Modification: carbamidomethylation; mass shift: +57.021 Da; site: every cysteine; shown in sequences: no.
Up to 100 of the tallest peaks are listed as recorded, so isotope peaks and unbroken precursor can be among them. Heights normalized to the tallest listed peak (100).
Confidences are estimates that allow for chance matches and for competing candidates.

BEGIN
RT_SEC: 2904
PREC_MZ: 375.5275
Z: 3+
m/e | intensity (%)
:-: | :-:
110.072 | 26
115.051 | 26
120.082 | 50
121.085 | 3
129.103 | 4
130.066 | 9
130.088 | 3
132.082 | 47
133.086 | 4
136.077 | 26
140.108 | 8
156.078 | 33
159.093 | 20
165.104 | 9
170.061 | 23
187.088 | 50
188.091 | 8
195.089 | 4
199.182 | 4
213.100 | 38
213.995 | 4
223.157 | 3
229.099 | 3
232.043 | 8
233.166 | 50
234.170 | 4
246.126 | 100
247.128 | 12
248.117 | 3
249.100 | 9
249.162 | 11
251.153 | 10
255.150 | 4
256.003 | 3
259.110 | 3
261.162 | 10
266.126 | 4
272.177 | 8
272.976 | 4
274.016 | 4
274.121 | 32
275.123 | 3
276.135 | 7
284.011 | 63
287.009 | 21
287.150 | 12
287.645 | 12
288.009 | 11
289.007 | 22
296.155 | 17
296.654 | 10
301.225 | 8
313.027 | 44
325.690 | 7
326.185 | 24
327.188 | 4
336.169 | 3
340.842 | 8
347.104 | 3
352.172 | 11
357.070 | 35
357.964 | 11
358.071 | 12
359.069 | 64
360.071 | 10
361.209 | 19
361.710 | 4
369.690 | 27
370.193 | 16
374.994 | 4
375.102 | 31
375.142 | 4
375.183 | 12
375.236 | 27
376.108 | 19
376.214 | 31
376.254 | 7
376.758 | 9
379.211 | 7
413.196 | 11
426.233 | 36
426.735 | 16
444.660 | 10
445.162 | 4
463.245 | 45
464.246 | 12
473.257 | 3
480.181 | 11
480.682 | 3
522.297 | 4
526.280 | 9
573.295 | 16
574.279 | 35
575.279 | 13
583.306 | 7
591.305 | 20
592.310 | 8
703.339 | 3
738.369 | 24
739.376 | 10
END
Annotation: 156.078 y_1, 213.100 y_2, 326.185 y_3, 463.245 y_4, 591.305 y_5, 296.155 y_5++, 738.369 y_6, 369.690 y_6++, 426.233 y_7++, 274.121 b_2, 195.089 y_2-H2O, 574.279 y_5-NH3, 287.645 y_5-NH3++, 246.126 a_2, 379.211 internal QHI, 413.196 internal FQH, 526.280 internal LFQH, 110.072 immonium H, 120.082 immonium F, 159.093 immonium W, 121.085 immonium F M+1, 247.128 a_2 M+1, 275.123 b_2 M+1, 296.654 y_5++ M+1, 327.188 y_3 M+1, 370.193 y_6++ M+1, 426.735 y_7++ M+1, 464.246 y_4 M+1, 575.279 y_5-NH3 M+1, 592.310 y_5 M+1, 739.376 y_6 M+1
Best candidate: SWLFQHIGH
Chance of being right: 0.99
Modified residues: none | Molecular formula: C54H73N15O12 | Calculated monoisotopic mass: 1123.5563 Da | Organism: Homo sapiens | Neutral mass: 1123.561 Da | Residues whose order the peaks leave open: S1-W2

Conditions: The sample was sourced from Homo sapiens. The fragmentation method was HCD.